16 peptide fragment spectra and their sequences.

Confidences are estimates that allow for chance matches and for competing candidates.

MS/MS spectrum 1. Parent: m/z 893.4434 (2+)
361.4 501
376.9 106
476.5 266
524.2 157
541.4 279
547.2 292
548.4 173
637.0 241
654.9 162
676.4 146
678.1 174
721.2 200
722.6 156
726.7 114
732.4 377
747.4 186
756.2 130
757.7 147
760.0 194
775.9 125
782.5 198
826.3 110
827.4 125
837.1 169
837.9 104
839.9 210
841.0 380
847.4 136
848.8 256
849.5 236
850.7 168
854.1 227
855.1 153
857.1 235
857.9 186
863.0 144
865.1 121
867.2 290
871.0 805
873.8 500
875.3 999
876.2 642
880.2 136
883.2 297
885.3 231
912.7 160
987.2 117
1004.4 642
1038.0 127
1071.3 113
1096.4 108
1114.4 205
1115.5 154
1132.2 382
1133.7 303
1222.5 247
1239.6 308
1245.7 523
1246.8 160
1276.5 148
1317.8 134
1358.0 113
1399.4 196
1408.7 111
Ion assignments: [(361.4, "y3 +GER"), (476.5, "y4 +D"), (547.2, "y5 +A"), (875.3, "y8 +DNV"), (1004.4, "y9 +E"), (1132.2, "y10 +Q"), (1245.7, "y11 +L"), (837.1, "y15^2"), (541.4, "b5"), (782.5, "b7 +LQ"), (1239.6, "b11"), (524.2, "b5-17"), (1408.7, "b13-17"), (876.2, "y8 M+1"), (1246.8, "y11 M+1")]
Proposed peptides:
1. LVDNVLQEDNVADGER, confident
Calculated monoisotopic mass: 1784.8541 Da
Backbone bonds with an ion: 8 of 15
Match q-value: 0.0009
Species: Serendipita vermifera

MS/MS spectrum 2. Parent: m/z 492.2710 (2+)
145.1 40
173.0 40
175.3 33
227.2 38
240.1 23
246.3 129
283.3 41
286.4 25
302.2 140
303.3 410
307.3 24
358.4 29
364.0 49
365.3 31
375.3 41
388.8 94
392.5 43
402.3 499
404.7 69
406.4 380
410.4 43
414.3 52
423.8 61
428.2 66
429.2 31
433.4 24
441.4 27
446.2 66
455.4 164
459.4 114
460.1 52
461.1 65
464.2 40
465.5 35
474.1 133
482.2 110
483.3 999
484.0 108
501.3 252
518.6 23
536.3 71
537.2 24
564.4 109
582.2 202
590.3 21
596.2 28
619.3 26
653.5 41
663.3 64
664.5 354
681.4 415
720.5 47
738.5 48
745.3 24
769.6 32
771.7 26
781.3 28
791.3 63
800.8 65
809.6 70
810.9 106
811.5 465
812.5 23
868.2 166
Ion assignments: [(175.3, "y1 +R"), (246.3, "y2 +A"), (303.3, "y3 +G"), (402.3, "y4 +V"), (501.3, "y5 +V"), (664.5, "y6 +Y"), (811.5, "y7 +F"), (406.4, "y7^2"), (173.0, "b2 +AT"), (582.2, "b5 +FYV"), (681.4, "b6 +V"), (738.5, "b7 +G"), (809.6, "b8 +A"), (302.2, "b3-18"), (564.4, "b5-18"), (720.5, "b7-18"), (145.1, "a2"), (812.5, "y7 M+1")]
Proposed peptides:
1. ATFYVVGAR, confident
Calculated monoisotopic mass: 982.5236 Da
Backbone bonds with an ion: 7 of 8
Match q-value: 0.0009
Species: Serendipita vermifera

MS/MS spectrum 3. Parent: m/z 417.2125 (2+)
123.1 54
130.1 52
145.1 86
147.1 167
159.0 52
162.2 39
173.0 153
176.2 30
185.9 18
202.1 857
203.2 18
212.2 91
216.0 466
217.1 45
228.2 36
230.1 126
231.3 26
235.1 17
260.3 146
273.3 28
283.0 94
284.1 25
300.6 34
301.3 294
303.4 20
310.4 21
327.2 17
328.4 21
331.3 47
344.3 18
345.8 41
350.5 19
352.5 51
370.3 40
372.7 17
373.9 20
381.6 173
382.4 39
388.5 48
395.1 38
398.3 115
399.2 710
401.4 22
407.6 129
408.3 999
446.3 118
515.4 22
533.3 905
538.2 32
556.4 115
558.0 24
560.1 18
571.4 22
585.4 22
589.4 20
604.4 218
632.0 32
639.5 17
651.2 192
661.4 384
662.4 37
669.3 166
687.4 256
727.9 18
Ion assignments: [(147.1, "y1 +K"), (260.3, "y2 +I"), (446.3, "y3 +W"), (533.3, "y4 +S"), (604.4, "y5 +A"), (661.4, "y6 +G"), (331.3, "y6^2"), (173.0, "b2 +DG"), (230.1, "b3 +G"), (301.3, "b4 +A"), (687.4, "b7 +SWI"), (130.1, "y1-17"), (515.4, "y4-18"), (212.2, "b3-18"), (556.4, "b6-18"), (669.3, "b7-18"), (145.1, "a2"), (202.1, "a3"), (408.3, "p-18^2"), (159.0, "W immonium"), (662.4, "y6 M+1")]
Proposed peptides:
1. DGGASWIK, confident
Calculated monoisotopic mass: 832.4079 Da
Backbone bonds with an ion: 6 of 7
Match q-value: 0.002
Species: Serendipita vermifera

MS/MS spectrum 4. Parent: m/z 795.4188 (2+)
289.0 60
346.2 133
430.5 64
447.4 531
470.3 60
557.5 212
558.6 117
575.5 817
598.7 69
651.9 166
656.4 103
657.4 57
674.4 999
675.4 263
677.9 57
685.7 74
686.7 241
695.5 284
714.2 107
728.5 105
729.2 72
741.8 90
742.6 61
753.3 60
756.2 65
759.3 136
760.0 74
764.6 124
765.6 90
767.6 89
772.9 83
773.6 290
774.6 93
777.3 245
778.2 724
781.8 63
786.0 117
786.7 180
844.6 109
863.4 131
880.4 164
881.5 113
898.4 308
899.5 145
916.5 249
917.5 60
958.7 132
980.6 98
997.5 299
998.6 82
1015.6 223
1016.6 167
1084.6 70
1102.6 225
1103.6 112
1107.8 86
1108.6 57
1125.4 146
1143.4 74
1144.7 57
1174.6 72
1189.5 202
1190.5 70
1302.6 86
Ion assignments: [(289.0, "y2 +NR"), (346.2, "y3 +G"), (447.4, "y4 +T"), (575.5, "y5 +Q"), (674.4, "y6 +V"), (773.6, "y7 +V"), (844.6, "y8 +A"), (958.7, "y9 +N"), (1102.6, "y11 +GS"), (1189.5, "y12 +S"), (1302.6, "y13 +L"), (651.9, "y13^2"), (695.5, "y14^2 +S"), (916.5, "b10"), (1015.6, "b11 +V"), (1143.4, "b12 +Q"), (656.4, "y6-18"), (1084.6, "y11-18"), (470.3, "b5-18"), (728.5, "b8-18"), (898.4, "b10-18"), (997.5, "b11-18"), (786.7, "p-18^2"), (675.4, "y6 M+1"), (774.6, "y7 M+1"), (917.5, "b10 M+1"), (998.6, "b11-18 M+1"), (1016.6, "b11 M+1"), (1103.6, "y11 M+1"), (1190.5, "y12 M+1")]
Proposed peptides:
1. SISLSGSNAVVQTGNR, confident
Calculated monoisotopic mass: 1588.8169 Da
Backbone bonds with an ion: 12 of 15
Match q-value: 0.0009
Species: Serendipita vermifera

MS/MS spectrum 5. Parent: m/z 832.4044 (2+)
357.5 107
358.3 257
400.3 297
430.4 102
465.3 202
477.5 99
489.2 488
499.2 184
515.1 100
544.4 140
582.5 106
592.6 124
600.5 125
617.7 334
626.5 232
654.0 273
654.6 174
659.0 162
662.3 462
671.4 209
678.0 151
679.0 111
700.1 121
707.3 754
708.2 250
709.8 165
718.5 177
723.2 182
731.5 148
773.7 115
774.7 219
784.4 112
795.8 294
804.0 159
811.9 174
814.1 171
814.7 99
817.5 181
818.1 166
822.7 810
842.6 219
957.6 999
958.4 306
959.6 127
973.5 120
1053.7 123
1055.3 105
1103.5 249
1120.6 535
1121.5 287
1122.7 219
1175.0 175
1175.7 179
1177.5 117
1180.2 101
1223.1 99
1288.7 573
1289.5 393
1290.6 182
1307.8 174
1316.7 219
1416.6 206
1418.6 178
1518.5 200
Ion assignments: [(489.2, "y4"), (617.7, "y5 +Q"), (842.6, "y7 +PQ"), (957.6, "y8 +D"), (1120.6, "y9 +Y"), (654.0, "y10^2 +W"), (718.5, "y11^2 +E"), (358.3, "b3 +DLE"), (544.4, "b4 +W"), (707.3, "b5 +Y"), (1175.7, "b9"), (1288.7, "b10 +I"), (1416.6, "b11 +Q"), (1418.6, "y11-17"), (708.2, "b5 M+1"), (958.4, "y8 M+1"), (1121.5, "y9 M+1"), (1289.5, "b10 M+1")]
Proposed peptides:
1. DLEWYDPQQIQTK, confident
Calculated monoisotopic mass: 1662.7890 Da
Backbone bonds with an ion: 9 of 12
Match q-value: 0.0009

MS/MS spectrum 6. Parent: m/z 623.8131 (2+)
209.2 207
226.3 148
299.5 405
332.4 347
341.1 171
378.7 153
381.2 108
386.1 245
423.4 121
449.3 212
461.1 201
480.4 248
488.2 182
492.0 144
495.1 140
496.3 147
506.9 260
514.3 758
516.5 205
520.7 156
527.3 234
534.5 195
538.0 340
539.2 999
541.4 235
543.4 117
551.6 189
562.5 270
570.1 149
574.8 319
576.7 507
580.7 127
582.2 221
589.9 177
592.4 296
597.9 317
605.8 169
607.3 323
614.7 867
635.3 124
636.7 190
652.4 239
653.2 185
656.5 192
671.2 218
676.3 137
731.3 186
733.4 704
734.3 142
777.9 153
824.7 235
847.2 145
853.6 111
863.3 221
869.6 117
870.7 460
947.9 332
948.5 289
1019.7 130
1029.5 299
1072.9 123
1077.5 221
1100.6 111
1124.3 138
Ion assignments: [(449.3, "y4"), (676.3, "y6 +VQ"), (733.4, "y7 +G"), (948.5, "y9 +SQ"), (539.2, "y10^2 +Q"), (386.1, "b4"), (514.3, "b5 +Q"), (869.6, "b9"), (1029.5, "b10 +C[Carbamidomethyl]"), (1100.6, "b11 +A"), (496.3, "b5-18"), (652.4, "b7-18"), (614.7, "p-18^2"), (734.3, "y7 M+1")]
Proposed peptides:
1. GIQSQGVQAC[Carbamidomethyl]AK, confident
Calculated monoisotopic mass: 1245.6136 Da
Backbone bonds with an ion: 9 of 11
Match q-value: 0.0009
Species: Serendipita vermifera

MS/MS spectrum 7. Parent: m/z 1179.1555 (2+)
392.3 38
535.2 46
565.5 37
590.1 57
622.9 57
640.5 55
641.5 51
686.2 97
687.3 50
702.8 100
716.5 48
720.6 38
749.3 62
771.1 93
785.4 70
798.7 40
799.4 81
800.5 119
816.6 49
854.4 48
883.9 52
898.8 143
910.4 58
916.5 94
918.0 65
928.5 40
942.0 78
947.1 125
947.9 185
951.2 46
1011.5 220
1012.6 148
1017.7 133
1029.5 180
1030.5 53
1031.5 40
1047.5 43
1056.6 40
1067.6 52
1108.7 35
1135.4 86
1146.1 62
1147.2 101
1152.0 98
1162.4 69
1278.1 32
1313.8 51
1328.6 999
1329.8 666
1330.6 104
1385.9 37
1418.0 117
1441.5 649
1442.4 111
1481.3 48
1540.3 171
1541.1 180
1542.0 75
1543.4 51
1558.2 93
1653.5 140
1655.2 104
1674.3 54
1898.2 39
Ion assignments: [(1328.6, "y12"), (1441.5, "y13 +L"), (771.1, "y14^2 +V"), (898.8, "y17^2 +AAI"), (947.1, "y18^2 +P"), (916.5, "b9"), (1029.5, "b10 +L"), (785.4, "y7-18"), (686.2, "b7-18"), (799.4, "b8-18"), (1011.5, "b10-18"), (1108.7, "b11-18"), (687.3, "b7-18 M+1"), (1012.6, "b10-18 M+1"), (1329.8, "y12 M+1"), (1442.4, "y13 M+1")]
Proposed peptides:
1. LSYTPAAIVLPNSVQDVETLVK, probable
Calculated monoisotopic mass: 2356.2890 Da
Backbone bonds with an ion: 5 of 21
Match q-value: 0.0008
Species: Serendipita vermifera

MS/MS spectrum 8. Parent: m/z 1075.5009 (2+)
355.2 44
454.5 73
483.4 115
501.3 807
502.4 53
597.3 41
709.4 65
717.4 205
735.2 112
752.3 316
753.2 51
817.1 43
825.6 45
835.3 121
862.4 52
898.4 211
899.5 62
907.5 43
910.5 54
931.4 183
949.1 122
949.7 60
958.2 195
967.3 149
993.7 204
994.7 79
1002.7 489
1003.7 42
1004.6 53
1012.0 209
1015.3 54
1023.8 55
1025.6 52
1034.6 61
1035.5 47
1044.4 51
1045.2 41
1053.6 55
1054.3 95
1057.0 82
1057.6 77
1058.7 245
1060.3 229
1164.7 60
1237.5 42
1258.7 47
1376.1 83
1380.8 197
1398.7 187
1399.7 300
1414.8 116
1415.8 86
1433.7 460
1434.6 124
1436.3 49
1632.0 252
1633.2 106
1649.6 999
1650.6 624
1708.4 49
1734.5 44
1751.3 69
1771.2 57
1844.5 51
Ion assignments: [(717.4, "y7"), (1398.7, "y14"), (1649.6, "y16 +NH"), (752.3, "b6"), (1034.6, "b9 +PGQ"), (1433.7, "b13"), (931.4, "b17^2"), (967.3, "b18^2 +A"), (1002.7, "b19^2 +A"), (597.3, "b5-18"), (735.2, "b6-17"), (483.4, "b4-18 or y5-18"), (501.3, "y5 or b4"), (753.2, "b6 M+1"), (1035.5, "b9 M+1"), (1434.6, "b13 M+1"), (1650.6, "y16 M+1")]
Proposed peptides:
1. VHYTNHPGQLNGDTDPDAAK, confident
Calculated monoisotopic mass: 2148.9825 Da
Backbone bonds with an ion: 7 of 19
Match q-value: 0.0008
Species: Serendipita vermifera

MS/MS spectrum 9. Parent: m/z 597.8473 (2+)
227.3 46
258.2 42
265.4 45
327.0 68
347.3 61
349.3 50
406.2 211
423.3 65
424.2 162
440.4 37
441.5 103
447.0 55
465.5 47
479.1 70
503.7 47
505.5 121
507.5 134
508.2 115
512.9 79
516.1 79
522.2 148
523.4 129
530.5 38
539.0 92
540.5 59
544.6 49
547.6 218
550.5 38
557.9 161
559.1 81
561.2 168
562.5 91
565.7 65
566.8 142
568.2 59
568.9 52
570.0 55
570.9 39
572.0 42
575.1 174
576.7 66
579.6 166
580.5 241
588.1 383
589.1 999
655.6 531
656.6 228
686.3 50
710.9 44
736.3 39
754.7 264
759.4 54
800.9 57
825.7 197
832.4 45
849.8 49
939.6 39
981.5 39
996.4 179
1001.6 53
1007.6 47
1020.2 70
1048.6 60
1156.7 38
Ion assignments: [(655.6, "y6"), (754.7, "y7 +V"), (825.7, "y8 +A"), (939.6, "y9 +N"), (547.6, "y11^2 +PG"), (849.8, "b9"), (1048.6, "b11 +AQ"), (423.3, "b5-18"), (424.2, "b5-17"), (441.5, "b5 or y4-18"), (589.1, "p-18^2"), (656.6, "y6 M+1")]
Proposed peptides:
1. TPGNAVPVIAQK, confident
Calculated monoisotopic mass: 1193.6768 Da
Backbone bonds with an ion: 7 of 11
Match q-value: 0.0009
Species: Serendipita vermifera

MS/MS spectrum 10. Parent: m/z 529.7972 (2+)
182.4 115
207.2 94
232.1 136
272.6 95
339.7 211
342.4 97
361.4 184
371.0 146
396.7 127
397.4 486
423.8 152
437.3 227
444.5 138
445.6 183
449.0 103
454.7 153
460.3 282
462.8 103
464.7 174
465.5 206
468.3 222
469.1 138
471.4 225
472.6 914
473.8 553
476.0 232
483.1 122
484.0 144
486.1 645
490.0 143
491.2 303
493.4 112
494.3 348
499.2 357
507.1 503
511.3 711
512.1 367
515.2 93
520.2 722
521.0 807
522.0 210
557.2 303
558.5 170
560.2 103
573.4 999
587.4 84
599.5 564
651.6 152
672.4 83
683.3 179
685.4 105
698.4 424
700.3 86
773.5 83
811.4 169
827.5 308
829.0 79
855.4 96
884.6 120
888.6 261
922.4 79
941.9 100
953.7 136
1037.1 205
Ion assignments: [(232.1, "y2 +GR"), (361.4, "y3 +E"), (460.3, "y4 +V"), (573.4, "y5 +L"), (672.4, "y6 +V"), (773.5, "y7 +T"), (888.6, "y8 +D"), (494.3, "y9^2 +V"), (599.5, "b6"), (698.4, "b7 +V"), (827.5, "b8 +E"), (884.6, "b9 +G"), (468.3, "b5-18"), (521.0, "p-18^2")]
Proposed peptides:
1. AVDTVLVEGR, confident
Calculated monoisotopic mass: 1057.5768 Da
Backbone bonds with an ion: 9 of 9
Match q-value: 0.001
Species: Serendipita vermifera

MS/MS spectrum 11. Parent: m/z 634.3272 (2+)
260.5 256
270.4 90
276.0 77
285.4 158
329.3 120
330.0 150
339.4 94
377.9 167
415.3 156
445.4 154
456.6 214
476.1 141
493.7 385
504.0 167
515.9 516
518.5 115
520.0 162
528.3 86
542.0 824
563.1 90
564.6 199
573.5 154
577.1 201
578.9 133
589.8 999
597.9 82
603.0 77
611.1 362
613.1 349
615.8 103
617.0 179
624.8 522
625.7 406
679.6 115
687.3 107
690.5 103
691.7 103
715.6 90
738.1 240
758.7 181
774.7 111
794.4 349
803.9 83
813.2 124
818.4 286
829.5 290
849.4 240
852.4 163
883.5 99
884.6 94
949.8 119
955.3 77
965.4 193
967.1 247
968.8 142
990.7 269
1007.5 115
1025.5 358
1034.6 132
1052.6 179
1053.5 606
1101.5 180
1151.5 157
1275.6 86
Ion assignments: [(476.1, "y4"), (577.1, "y5 +T"), (818.4, "y7 +IQ"), (965.4, "y8 +F"), (1052.6, "y9 +S"), (563.1, "b5"), (849.4, "b8 +QTG"), (687.3, "y6-18")]
Proposed peptides:
1. SQSFIQTGPFR, probable
Calculated monoisotopic mass: 1266.6357 Da
Backbone bonds with an ion: 7 of 10
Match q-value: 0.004
Species: Serendipita vermifera

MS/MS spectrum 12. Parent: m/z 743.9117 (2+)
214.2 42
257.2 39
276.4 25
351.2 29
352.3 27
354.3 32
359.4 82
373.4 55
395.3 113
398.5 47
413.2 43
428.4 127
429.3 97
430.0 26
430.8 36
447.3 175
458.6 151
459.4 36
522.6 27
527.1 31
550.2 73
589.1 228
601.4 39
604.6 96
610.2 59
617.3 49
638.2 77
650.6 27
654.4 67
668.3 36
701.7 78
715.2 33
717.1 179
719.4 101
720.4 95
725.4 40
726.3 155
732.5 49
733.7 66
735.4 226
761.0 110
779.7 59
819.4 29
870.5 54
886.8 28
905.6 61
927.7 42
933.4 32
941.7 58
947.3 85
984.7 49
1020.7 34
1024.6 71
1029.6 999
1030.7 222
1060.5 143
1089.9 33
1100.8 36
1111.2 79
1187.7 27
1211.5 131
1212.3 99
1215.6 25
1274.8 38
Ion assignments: [(276.4, "y2 +TR"), (617.3, "y5 +LID"), (732.5, "y6 +D"), (819.4, "y7 +S"), (1029.6, "y9 +PL"), (1100.8, "y10 +A"), (1187.7, "y11 +S"), (1274.8, "y12 +S"), (668.3, "b7"), (870.5, "b9 +SD"), (1211.5, "b12 +LID"), (650.6, "b7-18"), (359.4, "a4"), (1030.7, "y9 M+1")]
Proposed peptides:
1. LVSSAPLSDLIDTR, confident
Calculated monoisotopic mass: 1485.8039 Da
Backbone bonds with an ion: 8 of 13
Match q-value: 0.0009
Species: Serendipita vermifera

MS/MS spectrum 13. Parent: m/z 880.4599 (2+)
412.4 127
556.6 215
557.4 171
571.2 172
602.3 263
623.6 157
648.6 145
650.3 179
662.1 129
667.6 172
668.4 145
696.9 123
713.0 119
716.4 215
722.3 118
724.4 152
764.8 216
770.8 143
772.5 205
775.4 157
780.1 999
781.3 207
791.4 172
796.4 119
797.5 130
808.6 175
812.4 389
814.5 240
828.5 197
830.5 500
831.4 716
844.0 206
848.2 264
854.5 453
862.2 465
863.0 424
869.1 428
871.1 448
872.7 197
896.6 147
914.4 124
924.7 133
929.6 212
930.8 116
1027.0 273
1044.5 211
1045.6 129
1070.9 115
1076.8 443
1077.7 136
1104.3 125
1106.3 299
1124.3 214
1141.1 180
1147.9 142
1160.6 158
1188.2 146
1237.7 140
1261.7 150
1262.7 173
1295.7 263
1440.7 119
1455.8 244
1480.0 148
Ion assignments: [(602.3, "y6"), (716.4, "y7 +N"), (830.5, "y8 +N"), (929.6, "y9 +V"), (1076.8, "y10 +F"), (1261.7, "y12 +NA"), (780.1, "y15^2 +PSL"), (831.4, "b8"), (1044.5, "b10 +VN"), (1455.8, "b14"), (814.5, "b8-17"), (1237.7, "b12-18"), (871.1, "p-18^2"), (930.8, "y9 M+1"), (1045.6, "b10 M+1"), (1077.7, "y10 M+1")]
Proposed peptides:
1. SNPSLNAFVNNPTVSAK, confident
Calculated monoisotopic mass: 1758.8901 Da
Backbone bonds with an ion: 8 of 16
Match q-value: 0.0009
Species: Serendipita vermifera

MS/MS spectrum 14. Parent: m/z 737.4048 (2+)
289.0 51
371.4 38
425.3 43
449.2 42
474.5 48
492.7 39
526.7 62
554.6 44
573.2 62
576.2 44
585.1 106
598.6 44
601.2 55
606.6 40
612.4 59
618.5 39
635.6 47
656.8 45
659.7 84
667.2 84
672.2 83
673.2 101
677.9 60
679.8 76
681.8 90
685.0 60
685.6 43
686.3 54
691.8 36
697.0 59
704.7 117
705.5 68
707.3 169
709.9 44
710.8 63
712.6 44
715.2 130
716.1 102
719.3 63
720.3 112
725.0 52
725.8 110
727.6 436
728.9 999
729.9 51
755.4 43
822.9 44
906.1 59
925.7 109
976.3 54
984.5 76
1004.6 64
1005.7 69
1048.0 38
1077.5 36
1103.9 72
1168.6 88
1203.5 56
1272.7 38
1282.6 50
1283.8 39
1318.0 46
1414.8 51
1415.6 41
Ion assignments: [(1004.6, "y10"), (659.7, "y13^2 +DVV"), (672.2, "b6"), (984.5, "b10"), (1168.6, "b12-18"), (1282.6, "b13-17")]
Proposed peptides:
1. RDVVTTGPGTTTIR, probable
Calculated monoisotopic mass: 1472.7947 Da
Backbone bonds with an ion: 4 of 13
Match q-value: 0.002
Species: Serendipita vermifera

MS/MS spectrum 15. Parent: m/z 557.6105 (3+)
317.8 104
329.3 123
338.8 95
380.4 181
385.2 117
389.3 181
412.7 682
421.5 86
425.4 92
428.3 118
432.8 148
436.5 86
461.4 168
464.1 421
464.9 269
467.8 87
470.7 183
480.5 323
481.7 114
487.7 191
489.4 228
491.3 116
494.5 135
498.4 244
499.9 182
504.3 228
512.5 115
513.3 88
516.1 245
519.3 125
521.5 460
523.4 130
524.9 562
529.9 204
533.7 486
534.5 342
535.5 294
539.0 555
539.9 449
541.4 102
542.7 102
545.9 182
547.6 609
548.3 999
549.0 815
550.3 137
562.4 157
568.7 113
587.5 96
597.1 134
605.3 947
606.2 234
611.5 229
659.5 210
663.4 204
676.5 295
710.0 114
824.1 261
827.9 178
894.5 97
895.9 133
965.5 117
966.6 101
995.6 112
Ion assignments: [(461.4, "y4"), (548.3, "y5 +S"), (605.3, "y6 +G"), (389.3, "y8^2 +TA"), (894.5, "b9"), (995.6, "b10 +T"), (498.4, "b10^2"), (533.7, "b11^2 +A"), (562.4, "b12^2 +G"), (663.4, "b14^2 +SD"), (524.9, "b11-18^2"), (489.4, "y10^2 or b10-18^2"), (676.5, "y7 or b7-18"), (606.2, "y6 M+1")]
Proposed peptides:
1. IPHSGTTSITAGSDGNR, confident
Calculated monoisotopic mass: 1669.8020 Da
Backbone bonds with an ion: 6 of 16
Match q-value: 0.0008
Species: Serendipita vermifera

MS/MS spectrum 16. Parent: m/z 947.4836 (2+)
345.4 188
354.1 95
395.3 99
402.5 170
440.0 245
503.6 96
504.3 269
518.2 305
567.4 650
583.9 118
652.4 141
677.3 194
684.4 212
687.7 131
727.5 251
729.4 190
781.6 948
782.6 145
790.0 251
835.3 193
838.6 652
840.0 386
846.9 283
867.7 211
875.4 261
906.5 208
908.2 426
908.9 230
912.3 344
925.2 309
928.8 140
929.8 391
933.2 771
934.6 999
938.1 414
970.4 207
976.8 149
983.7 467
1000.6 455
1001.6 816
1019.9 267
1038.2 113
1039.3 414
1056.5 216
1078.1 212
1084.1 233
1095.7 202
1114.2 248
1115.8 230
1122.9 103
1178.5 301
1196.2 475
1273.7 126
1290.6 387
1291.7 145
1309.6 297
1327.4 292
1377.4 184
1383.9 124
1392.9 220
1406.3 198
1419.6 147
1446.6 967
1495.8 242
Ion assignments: [(395.3, "y3 +TM[Oxidation]K"), (567.4, "y5 +TA"), (781.6, "y7 +TI"), (838.6, "y8 +G"), (1001.6, "y9 +Y"), (518.2, "b5"), (1056.5, "b9"), (1095.7, "b10-18"), (1309.6, "b12-18"), (938.1, "p-18^2"), (782.6, "y7 M+1")]
Proposed peptides:
1. LSTTDYVLYGTITATM[Oxidation]K, confident
Calculated monoisotopic mass: 1892.9441 Da
Backbone bonds with an ion: 6 of 16
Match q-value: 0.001
Species: Serendipita vermifera

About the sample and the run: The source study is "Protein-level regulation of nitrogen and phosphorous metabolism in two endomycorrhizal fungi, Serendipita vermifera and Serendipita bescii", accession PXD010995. Sample source (organism): Serendipita vermifera MAFF 305830. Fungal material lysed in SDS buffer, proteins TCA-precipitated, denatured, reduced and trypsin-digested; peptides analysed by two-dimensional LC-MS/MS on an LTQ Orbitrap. Protease for the digest: trypsin. MS2 resolution: low (0.5 m/z tolerance).